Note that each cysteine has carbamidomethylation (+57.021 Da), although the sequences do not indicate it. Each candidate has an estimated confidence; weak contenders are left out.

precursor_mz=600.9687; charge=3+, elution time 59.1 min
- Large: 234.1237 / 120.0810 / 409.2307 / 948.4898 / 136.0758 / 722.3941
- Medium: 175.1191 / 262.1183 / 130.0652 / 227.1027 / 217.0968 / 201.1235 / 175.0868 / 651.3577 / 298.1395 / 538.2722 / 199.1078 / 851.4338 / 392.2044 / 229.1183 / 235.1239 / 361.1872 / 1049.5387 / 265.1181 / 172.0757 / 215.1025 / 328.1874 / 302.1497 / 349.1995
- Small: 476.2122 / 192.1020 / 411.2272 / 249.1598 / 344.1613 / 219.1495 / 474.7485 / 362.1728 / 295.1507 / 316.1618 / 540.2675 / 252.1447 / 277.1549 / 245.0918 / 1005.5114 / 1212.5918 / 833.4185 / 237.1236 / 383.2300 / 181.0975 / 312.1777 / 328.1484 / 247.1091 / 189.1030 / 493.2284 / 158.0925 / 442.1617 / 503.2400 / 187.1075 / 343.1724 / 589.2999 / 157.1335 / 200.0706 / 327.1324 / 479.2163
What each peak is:
175.1191 y1 +R
312.1777 y2 +H
409.2307 y3 +P
538.2722 y4 +E
651.3577 y5 +L
722.3941 y6 +A
851.4338 y7 +E
948.4898 y8 +P
474.7485 y8 2+
1049.5387 y9 +T
1212.5918 y10 +Y
262.1183 b2 +NF
361.1872 b3 +V
476.2122 b4 +D
589.2999 b5 +L
158.0925 y1-NH3
295.1507 y2-NH3
392.2044 y3-NH3
833.4185 y7-H2O
245.0918 b2-NH3
343.1724 b3-H2O
344.1613 b3-NH3
234.1237 a2
181.0975 int(TP-H2O)
187.1075 int(VD-CO)
199.1078 int(TP)
201.1235 int(DL-CO)
215.1025 int(VD)
227.1027 int(PE)
229.1183 int(DL)
237.1236 int(YT-CO)
247.1091 int(YT-H2O)
249.1598 int(LY-CO)
265.1181 int(YT)
277.1549 int(LY)
298.1395 int(PEA)
328.1484 int(TPE)
328.1874 int(VDL)
362.1728 int(FVD)
411.2272 int(PEAL)
493.2284 int(DLYT)
540.2675 int(PEALE)
120.0810 Imm-F
136.0758 Imm-Y
Sequence: NFVDLYTPEALEPHR 99%
Mass error: +0.0 ppm | Bonds covered: 13 of 14 | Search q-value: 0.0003 | Observed mass: 1799.884 Da | Order taken from the database: N1-F2

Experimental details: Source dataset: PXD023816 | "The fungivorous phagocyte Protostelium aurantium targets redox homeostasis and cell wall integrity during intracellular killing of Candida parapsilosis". Species in the dataset: Lodderomyces parapsilosis and Planoprotostelium fungivorum. The sample: material: amoeba trophozoite cytoplasmic granules; medium: 2 mM phosphate buffer with Candida parapsilosis as food; extract: 2% acetic acid extract of membrane pellet, 10 kDa concentrated. The digesting enzyme was trypsin. The instrument was Q Exactive HF.